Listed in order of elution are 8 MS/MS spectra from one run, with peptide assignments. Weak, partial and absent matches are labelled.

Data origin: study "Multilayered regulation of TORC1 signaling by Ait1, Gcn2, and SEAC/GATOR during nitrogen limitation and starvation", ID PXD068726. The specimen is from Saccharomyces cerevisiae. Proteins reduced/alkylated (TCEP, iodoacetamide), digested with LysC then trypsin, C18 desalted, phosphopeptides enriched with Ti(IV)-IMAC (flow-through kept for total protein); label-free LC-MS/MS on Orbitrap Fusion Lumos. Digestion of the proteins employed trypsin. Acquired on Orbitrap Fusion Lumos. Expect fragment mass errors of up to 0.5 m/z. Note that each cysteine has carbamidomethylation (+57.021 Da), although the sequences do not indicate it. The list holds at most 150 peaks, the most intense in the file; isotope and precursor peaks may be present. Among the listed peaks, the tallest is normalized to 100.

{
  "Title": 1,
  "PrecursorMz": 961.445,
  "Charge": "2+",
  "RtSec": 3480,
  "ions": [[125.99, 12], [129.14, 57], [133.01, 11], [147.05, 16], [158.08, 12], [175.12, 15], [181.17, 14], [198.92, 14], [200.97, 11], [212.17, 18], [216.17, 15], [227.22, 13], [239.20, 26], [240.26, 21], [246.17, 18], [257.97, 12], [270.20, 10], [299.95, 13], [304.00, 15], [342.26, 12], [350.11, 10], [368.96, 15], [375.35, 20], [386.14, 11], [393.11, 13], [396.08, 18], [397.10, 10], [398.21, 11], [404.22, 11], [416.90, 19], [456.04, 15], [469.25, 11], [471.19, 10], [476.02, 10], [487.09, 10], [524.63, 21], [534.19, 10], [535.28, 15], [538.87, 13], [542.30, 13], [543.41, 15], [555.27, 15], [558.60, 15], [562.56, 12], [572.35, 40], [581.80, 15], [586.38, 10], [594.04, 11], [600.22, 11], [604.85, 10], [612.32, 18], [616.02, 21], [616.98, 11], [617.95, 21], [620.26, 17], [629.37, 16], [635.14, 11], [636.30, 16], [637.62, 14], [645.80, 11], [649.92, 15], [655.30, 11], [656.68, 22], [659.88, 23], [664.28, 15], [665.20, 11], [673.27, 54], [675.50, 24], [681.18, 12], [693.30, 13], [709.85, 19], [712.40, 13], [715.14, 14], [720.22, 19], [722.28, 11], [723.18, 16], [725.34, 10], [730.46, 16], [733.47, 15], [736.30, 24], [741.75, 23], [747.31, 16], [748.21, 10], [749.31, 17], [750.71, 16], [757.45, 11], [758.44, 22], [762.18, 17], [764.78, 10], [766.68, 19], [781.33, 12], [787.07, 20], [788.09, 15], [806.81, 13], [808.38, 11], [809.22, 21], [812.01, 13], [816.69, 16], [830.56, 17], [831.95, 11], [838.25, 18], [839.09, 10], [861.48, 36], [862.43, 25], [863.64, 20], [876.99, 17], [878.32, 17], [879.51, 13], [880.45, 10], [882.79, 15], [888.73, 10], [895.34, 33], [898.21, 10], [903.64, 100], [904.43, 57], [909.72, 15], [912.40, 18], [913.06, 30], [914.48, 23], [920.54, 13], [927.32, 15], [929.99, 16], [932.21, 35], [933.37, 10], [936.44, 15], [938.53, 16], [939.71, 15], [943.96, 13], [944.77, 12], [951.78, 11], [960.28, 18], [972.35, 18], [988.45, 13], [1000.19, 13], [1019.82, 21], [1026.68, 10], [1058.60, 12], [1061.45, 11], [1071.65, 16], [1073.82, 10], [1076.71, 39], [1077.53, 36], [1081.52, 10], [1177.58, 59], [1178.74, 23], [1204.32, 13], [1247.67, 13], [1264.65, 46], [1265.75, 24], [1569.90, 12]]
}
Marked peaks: 175.12 is y1, 246.17 is y2, 572.35 is y5, 673.27 is y6, 861.48 is y8, 932.21 is y9, 1076.71 is y11, 1177.58 is y12, 1264.65 is y13, 903.64 is b8, 1061.45 is b10, 239.20 is b2-H2O, 972.35 is b9-H2O, 396.08 is a3, 862.43 is y8 M+1, 933.37 is y9 M+1, 1178.74 is y12 M+1, 1265.75 is y13 M+1
Best match: KQS[Phospho]SFSTGSASTTPTQAR
Confidence in the match: 0.70
Not ruled out: KQSS[Phospho]FSTGSASTTPTQAR, 0.30
From protein: RHO1 GDP-GTP exchange protein 2 (ROM2, P51862)
Position in protein: 204-221
Observed mass: 1920.875 Da

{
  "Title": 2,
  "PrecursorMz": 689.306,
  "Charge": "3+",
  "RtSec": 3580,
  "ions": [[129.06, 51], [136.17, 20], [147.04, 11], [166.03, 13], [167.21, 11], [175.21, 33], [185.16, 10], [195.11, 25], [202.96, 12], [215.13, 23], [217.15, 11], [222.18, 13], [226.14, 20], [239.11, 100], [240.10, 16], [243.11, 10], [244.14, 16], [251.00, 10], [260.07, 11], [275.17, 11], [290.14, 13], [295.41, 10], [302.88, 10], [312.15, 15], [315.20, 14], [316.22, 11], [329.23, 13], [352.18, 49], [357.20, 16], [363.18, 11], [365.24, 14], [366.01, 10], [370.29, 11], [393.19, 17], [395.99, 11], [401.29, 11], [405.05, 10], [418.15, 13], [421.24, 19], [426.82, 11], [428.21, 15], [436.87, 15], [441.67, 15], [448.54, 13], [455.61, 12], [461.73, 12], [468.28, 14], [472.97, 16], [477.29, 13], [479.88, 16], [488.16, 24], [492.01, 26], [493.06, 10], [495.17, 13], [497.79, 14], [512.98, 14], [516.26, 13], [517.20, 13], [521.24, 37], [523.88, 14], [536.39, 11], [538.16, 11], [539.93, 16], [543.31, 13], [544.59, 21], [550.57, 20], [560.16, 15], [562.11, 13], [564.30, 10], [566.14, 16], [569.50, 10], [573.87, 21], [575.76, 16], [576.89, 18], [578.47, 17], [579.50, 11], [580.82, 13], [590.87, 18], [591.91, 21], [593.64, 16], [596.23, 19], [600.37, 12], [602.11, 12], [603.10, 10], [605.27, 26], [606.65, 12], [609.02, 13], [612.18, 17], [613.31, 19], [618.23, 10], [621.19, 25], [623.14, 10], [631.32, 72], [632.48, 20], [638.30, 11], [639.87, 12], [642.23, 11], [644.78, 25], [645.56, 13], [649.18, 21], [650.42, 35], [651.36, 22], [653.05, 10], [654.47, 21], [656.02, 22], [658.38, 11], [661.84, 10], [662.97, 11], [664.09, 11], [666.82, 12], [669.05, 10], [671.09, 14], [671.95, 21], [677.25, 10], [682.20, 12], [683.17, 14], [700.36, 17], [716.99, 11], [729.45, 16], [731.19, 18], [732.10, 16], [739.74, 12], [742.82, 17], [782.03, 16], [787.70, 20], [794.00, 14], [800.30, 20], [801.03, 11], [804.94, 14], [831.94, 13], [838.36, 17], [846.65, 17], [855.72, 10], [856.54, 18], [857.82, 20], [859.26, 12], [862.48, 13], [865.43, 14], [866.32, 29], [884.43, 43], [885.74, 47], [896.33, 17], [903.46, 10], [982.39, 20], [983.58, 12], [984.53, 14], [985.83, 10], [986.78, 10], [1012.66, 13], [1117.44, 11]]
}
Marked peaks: 175.21 is y1, 290.14 is y2, 631.32 is y5, 982.39 is y8, 677.25 is y11^2, 801.03 is y13^2, 857.82 is y14^2, 239.11 is b2, 352.18 is b3, 700.36 is y6-H3PO4, 884.43 is y8-H3PO4, 421.24 is y3 or b7^2, 613.31 is y10^2 or y5-H2O, 632.48 is y5 M+1, 983.58 is y8 M+1
Best match: THINCSQDKPSS[Phospho]PLMDR
Confidence in the match: 0.95
Monoisotopic mass: 2064.8758 Da
From protein: Serine/threonine-protein kinase ELM1 (ELM1, P32801)
Position in protein: 570-586
Observed mass: 2064.896 Da

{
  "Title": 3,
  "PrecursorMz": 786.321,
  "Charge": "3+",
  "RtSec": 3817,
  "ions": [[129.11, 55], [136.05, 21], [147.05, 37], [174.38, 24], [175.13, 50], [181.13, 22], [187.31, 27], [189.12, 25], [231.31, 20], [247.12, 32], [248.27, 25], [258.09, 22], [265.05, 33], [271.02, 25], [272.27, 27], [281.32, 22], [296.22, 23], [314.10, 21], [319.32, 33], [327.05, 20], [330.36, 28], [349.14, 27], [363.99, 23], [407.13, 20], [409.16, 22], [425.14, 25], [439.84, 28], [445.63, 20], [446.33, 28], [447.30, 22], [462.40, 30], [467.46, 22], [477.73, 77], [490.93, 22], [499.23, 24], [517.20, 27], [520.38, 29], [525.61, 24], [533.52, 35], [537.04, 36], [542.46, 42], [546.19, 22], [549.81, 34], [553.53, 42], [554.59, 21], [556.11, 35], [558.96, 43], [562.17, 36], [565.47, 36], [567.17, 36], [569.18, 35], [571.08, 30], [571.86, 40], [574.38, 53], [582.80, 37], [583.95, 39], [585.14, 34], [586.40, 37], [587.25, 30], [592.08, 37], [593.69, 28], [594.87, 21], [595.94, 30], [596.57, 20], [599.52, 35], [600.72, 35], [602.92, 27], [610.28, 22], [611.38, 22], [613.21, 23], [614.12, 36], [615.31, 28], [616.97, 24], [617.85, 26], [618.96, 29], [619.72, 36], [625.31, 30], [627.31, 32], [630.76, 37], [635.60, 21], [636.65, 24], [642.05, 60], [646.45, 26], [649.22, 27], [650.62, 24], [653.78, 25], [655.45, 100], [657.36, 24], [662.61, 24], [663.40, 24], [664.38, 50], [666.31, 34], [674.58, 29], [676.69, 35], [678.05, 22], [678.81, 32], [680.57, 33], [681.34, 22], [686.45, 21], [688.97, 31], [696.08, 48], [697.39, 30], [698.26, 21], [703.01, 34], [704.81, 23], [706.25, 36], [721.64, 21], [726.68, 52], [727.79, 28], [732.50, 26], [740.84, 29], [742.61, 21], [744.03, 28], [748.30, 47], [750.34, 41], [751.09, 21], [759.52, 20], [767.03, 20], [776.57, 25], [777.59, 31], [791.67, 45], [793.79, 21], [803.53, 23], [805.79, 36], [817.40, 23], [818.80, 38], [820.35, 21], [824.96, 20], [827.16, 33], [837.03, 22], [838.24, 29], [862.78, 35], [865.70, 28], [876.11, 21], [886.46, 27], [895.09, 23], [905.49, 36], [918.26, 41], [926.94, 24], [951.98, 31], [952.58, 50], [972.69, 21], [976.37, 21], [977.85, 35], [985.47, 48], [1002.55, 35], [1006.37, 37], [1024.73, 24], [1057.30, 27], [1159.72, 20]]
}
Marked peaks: 147.05 is y1, 319.32 is y3, 533.52 is y5, 776.57 is y7, 905.49 is y8, 1002.55 is y9, 649.22 is y11^2, 189.12 is b2, 726.68 is b13^2, 791.67 is b14^2, 129.11 is y1-H2O, 517.20 is b6-H3PO4, 1006.37 is b19-H3PO4^2, 678.05 is b13-H3PO4^2 or b12^2
Best match: MGSTS[Phospho]ATSKENT[Phospho]PEQDDVATK
Confidence in the match: 0.25
Not ruled out: MGSTSATS[Phospho]KENT[Phospho]PEQDDVATK, 0.20; MGST[Phospho]SATSKENT[Phospho]PEQDDVATK, 0.15; MGSTSAT[Phospho]SKENT[Phospho]PEQDDVATK, 0.15
Observed mass: 2355.941 Da

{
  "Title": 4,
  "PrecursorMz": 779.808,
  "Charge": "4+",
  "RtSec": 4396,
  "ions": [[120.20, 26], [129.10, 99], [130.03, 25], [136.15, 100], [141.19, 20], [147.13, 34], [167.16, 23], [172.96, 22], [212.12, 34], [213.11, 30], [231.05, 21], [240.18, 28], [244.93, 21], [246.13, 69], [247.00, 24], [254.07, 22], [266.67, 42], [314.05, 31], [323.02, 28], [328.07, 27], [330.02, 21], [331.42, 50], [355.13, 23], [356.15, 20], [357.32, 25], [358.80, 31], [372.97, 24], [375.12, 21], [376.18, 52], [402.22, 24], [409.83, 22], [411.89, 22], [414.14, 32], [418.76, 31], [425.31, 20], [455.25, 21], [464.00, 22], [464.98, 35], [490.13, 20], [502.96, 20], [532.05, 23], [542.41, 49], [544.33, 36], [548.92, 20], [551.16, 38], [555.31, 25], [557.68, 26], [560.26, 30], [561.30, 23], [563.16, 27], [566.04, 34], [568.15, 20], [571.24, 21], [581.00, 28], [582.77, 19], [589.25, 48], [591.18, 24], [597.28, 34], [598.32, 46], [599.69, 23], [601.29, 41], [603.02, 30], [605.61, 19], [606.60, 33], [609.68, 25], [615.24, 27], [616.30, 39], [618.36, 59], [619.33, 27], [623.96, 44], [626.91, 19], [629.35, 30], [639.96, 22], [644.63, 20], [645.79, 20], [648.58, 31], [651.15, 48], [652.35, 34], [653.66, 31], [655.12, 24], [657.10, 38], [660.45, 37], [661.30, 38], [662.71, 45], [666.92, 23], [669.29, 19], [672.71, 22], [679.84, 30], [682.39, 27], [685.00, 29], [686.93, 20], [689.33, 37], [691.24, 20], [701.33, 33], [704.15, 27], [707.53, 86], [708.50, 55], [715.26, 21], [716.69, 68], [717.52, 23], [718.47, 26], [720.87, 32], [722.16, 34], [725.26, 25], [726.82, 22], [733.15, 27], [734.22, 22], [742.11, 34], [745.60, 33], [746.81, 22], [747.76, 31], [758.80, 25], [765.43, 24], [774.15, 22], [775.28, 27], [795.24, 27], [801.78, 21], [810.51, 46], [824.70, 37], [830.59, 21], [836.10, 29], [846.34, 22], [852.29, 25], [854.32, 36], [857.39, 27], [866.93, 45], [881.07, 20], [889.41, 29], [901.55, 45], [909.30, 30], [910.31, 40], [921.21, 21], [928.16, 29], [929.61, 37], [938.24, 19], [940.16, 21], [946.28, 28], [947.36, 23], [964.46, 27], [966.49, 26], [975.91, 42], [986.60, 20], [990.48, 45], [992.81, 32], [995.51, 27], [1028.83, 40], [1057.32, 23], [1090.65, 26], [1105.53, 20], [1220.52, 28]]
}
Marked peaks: 147.13 is y1, 246.13 is y2, 618.36 is y5, 990.48 is y9, 1105.53 is y10, 1220.52 is y11, 881.07 is y15^2, 995.51 is y17^2, 376.18 is b3, 560.26 is b5, 418.76 is b7^2, 964.46 is b8, 129.10 is y1-H2O, 455.25 is b4-H2O, 689.33 is b6-H2O, 136.15 is imm Y, 619.33 is y5 M+1
Best match: KCSPSFEQYDNDDT[Phospho]EDDAGEDKDEVK
Confidence in the match: 0.95
Monoisotopic mass: 3115.1761 Da
From protein: Calcium channel YVC1 (YVC1, Q12324)
Position in protein: 623-648
Observed mass: 3115.203 Da

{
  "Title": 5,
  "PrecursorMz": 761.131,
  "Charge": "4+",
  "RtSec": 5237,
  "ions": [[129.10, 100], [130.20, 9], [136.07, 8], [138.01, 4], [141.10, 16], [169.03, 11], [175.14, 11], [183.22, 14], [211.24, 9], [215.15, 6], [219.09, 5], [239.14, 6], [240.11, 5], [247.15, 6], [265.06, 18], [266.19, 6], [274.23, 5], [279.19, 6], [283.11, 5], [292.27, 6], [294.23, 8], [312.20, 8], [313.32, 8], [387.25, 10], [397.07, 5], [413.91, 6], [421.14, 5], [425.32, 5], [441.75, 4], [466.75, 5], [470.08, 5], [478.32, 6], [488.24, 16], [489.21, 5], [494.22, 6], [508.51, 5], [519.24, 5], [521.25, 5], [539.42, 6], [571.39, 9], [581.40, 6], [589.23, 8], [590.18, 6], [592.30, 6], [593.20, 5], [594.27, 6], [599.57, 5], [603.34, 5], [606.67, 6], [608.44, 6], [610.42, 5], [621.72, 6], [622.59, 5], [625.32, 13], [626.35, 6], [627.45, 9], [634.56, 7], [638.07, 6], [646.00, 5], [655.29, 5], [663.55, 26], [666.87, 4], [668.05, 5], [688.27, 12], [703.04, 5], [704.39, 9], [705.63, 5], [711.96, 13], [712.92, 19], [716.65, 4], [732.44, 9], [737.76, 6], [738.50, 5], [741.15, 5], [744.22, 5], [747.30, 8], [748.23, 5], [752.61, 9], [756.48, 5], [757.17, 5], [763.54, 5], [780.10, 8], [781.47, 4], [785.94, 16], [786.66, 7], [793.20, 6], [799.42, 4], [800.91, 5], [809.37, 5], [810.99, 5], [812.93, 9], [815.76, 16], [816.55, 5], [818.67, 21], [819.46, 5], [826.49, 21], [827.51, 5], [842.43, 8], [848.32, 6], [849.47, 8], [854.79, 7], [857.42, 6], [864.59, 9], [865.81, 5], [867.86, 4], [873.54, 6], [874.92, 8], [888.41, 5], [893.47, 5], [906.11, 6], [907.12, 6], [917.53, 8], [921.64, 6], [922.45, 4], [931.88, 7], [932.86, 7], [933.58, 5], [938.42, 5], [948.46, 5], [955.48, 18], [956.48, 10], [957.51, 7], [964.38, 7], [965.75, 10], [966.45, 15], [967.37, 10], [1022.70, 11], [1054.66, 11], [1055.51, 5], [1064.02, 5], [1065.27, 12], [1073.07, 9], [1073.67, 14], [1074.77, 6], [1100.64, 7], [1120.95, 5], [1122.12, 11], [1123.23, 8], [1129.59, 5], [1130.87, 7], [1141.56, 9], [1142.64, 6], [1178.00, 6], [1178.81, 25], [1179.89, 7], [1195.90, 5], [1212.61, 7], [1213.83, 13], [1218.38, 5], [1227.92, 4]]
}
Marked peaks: 175.14 is y1, 274.23 is y2, 387.25 is y3, 488.24 is y4, 625.32 is y5, 826.49 is y7, 955.48 is y8, 1054.66 is y9, 1141.56 is y10, 1212.61 is y11, 864.59 is y15^2, 1122.12 is y20^2, 1178.81 is y21^2, 818.67 is y22^3, 421.14 is b3, 211.24 is b3^2, 589.23 is b5, 799.42 is b7, 1022.70 is y19-H3PO4^2, 1073.07 is y20-H3PO4^2, 265.06 is a2, 571.39 is b5-H2O or y10^2, 1213.83 is b11 or y23-H3PO4^2, 136.07 is imm Y, 489.21 is y4 M+1, 626.35 is y5 M+1, 827.51 is y7 M+1, 956.48 is y8 M+1, 1055.51 is y9 M+1, 1142.64 is y10 M+1
Best match: EYKPAPLTLAETHS[Phospho]PNASVENSHTIVR
Confidence in the match: 0.85
Not ruled out: EYKPAPLT[Phospho]LAETHSPNASVENSHTIVR, 0.10
Monoisotopic mass: 3040.4655 Da
From protein: Protein SST2 (SST2, P11972)
Position in protein: 604-630
Observed mass: 3040.495 Da

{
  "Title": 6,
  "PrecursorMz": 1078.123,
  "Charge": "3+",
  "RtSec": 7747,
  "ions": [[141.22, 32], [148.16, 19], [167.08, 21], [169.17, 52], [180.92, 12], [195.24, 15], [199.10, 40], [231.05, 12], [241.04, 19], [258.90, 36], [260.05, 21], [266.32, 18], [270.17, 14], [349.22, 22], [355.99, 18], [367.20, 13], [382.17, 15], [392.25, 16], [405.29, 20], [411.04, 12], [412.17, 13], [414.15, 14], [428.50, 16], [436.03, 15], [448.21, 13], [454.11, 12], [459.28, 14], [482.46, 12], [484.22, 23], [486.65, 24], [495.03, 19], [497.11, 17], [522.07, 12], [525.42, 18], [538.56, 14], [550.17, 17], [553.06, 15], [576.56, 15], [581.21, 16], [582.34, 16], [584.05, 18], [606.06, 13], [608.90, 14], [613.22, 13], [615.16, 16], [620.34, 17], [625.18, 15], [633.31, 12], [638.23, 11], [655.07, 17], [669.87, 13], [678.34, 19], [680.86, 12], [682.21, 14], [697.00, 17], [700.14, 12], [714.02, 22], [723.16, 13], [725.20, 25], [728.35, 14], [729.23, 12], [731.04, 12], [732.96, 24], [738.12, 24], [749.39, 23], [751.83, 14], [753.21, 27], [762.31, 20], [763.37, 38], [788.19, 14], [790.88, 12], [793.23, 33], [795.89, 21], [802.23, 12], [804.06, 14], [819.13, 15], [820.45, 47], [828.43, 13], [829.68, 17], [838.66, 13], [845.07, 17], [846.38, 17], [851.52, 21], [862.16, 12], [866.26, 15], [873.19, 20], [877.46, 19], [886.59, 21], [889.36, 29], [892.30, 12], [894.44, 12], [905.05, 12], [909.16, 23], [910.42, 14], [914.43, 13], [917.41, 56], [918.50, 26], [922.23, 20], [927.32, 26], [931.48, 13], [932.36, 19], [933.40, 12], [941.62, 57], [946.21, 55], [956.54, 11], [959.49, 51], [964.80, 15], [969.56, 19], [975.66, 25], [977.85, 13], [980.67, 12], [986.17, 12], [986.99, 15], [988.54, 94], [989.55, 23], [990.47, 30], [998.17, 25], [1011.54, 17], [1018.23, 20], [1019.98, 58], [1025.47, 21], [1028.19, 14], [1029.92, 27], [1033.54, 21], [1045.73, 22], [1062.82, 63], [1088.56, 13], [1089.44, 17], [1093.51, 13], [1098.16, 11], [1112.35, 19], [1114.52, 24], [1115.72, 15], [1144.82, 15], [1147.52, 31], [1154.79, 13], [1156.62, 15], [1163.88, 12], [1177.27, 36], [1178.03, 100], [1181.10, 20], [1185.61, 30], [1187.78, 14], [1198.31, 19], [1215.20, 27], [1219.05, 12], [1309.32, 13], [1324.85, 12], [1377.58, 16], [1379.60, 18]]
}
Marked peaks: 148.16 is y1, 392.25 is y3, 723.16 is y6, 927.32 is y8, 169.17 is b2, 266.32 is b3, 620.34 is b6, 749.39 is b7, 846.38 is b8, 917.41 is b9, 988.54 is b10, 495.03 is b10^2, 763.37 is b15^2, 1018.23 is b19^2, 1178.03 is b23-H3PO4^2, 141.22 is a2, 1045.73 is p-H3PO4^3, 918.50 is b9 M+1, 989.55 is b10 M+1
Best match: APPPKEEPAAPTS[Phospho]TATNM[Oxidation]FSALM[Oxidation]GESDDEE
Confidence in the match: 0.30
Not ruled out: APPPKEEPAAPTST[Phospho]ATNM[Oxidation]FSALM[Oxidation]GESDDEE, 0.20; APPPKEEPAAPT[Phospho]STATNM[Oxidation]FSALM[Oxidation]GESDDEE, 0.20; APPPKEEPAAPTSTATNM[Oxidation]FS[Phospho]ALM[Oxidation]GESDDEE, 0.10
Observed mass: 3231.347 Da

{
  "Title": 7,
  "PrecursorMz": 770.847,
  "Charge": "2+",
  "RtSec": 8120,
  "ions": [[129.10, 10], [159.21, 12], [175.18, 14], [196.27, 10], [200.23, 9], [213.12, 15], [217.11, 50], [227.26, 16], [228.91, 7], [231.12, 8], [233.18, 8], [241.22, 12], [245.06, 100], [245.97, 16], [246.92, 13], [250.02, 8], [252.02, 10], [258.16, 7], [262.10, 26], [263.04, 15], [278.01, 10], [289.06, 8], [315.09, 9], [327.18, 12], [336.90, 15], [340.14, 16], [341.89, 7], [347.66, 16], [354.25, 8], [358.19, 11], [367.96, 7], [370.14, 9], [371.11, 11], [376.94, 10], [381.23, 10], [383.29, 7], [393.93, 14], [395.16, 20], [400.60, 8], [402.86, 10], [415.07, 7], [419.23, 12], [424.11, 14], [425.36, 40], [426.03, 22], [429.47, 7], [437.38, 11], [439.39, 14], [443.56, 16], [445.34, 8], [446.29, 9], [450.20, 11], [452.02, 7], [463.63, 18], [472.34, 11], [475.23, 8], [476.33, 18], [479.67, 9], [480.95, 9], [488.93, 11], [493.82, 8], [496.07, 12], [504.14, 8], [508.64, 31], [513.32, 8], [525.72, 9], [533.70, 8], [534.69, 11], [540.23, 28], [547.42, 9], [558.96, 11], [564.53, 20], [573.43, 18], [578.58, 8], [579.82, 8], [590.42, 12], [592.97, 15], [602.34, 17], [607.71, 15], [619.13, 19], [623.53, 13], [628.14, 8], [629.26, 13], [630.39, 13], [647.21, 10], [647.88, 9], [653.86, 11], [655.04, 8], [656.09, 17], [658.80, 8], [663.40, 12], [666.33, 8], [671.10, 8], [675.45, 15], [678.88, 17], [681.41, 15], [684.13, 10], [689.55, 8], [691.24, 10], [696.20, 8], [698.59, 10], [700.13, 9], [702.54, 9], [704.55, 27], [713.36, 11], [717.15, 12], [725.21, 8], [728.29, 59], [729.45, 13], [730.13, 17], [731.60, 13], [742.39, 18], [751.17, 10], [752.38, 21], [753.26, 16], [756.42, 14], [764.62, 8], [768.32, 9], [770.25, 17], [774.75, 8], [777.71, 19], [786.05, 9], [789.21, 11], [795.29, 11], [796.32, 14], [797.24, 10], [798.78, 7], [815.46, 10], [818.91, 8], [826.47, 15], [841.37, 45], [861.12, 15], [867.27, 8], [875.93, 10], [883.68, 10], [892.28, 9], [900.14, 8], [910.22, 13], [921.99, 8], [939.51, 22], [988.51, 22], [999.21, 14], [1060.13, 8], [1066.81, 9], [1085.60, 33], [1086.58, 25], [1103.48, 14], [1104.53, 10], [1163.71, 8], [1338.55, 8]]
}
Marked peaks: 175.18 is y1, 425.36 is y3, 826.47 is y6, 939.51 is y7, 1086.58 is y8, 245.06 is b2, 358.19 is b3, 602.34 is b5, 752.38 is y5-NH3, 728.29 is y6-H3PO4, 841.37 is y7-H3PO4, 988.51 is y8-H3PO4, 1085.60 is y9-H3PO4, 437.38 is b4-H2O, 217.11 is a2, 729.45 is y6-H3PO4 M+1
Best match: EDLPFIGYT[Phospho]YSR
Confidence in the match: 0.95
Monoisotopic mass: 1539.6647 Da
From protein: Serine/threonine-protein kinase CBK1 (CBK1, P53894)
Position in protein: 735-746
Observed mass: 1539.679 Da

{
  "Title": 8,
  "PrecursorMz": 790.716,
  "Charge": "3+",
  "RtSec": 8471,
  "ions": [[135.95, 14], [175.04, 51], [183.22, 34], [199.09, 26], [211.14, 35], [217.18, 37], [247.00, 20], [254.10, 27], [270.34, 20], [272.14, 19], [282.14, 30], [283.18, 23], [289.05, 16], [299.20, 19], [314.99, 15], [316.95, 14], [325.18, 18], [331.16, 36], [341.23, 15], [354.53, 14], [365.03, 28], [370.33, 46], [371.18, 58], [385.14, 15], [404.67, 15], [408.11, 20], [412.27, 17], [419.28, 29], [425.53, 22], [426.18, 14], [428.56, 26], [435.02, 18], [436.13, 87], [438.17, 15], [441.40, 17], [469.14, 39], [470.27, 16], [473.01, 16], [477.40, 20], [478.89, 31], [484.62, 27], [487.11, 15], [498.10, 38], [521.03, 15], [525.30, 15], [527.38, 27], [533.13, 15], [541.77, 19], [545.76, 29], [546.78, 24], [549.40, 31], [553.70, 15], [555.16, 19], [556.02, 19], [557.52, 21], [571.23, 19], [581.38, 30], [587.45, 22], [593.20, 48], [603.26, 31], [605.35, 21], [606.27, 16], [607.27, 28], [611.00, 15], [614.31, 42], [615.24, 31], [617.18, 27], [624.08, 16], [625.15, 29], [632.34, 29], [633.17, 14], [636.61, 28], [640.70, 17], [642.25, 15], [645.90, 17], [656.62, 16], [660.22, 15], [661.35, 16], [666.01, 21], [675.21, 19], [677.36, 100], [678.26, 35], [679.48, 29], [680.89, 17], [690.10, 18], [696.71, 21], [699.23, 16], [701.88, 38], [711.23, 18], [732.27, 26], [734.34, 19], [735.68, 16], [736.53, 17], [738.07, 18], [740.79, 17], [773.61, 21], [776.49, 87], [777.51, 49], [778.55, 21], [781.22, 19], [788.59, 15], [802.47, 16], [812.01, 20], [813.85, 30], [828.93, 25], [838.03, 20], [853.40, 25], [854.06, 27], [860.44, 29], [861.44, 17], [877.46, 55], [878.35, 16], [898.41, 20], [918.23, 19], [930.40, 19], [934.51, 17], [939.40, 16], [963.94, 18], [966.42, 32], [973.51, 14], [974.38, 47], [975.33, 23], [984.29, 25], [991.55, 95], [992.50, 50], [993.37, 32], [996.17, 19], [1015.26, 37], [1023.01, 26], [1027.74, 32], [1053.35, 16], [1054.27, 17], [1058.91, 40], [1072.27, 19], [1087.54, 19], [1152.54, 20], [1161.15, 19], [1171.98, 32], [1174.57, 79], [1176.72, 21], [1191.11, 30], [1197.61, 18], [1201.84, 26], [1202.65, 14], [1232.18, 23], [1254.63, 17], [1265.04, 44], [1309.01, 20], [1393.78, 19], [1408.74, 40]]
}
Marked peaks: 175.04 is y1, 289.05 is y2, 436.13 is y3, 549.40 is y4, 677.36 is y5, 776.49 is y6, 877.46 is y7, 991.55 is y8, 299.20 is b3, 370.33 is b4, 469.14 is b5, 632.34 is b6, 282.14 is b3-NH3, 614.31 is b6-H2O, 135.95 is imm Y, 470.27 is b5 M+1, 633.17 is b6 M+1, 678.26 is y5 M+1, 777.51 is y6 M+1, 878.35 is y7 M+1, 992.50 is y8 M+1
Best match: SPNAVYSPGES[Phospho]PLNTVQLFNR
Confidence in the match: 0.50
Not ruled out: SPNAVYS[Phospho]PGESPLNTVQLFNR, 0.45
From protein: MAP kinase kinase kinase SSK2 (SSK2, P53599)
Position in protein: 68-88
Observed mass: 2369.126 Da